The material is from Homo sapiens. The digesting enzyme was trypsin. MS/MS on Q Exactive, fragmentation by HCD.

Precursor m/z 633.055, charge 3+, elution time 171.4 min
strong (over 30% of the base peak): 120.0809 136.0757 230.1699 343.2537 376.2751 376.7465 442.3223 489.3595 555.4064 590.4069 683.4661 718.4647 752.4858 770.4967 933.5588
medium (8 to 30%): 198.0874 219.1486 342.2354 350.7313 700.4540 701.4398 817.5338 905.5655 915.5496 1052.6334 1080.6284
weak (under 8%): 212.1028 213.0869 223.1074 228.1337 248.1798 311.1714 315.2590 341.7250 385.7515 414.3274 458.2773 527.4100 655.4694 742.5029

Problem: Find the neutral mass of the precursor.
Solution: 1896.143 Da, the result of (m/z minus 1.00728) times 3.

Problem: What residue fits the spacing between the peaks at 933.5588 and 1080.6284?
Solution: gap=147.0696; residue=phenylalanine (F); residue mass=147.0684

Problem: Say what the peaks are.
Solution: F immonium = 120.0809, Y immonium = 136.0757, int. VQ = 228.1337, cleaved tag = 230.1699, a1 = 315.2590, b1 = 343.2537, y4-H2O(2+) = 350.7313, y1 = 376.2751, a2 = 414.3274, b2 = 442.3223, y2 = 489.3595, a3 = 527.4100, b3 = 555.4064, y3 = 590.4069, a4 = 655.4694, b4 = 683.4661, y4-H2O = 700.4540, y4-NH3 = 701.4398, y4 = 718.4647, a5 = 742.5029, b5-H2O = 752.4858, b5 = 770.4967, y5 = 817.5338, a6 = 905.5655, b6-H2O = 915.5496, b6 = 933.5588, a7 = 1052.6334, b7 = 1080.6284

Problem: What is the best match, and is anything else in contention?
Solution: (+229.16)-LVIQSYFVQTLK(+229.16)
ID confidence: firm, 99%

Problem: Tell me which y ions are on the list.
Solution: y1, y2, y3, y4 and y5.

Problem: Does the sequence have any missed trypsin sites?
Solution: The peptide contains none.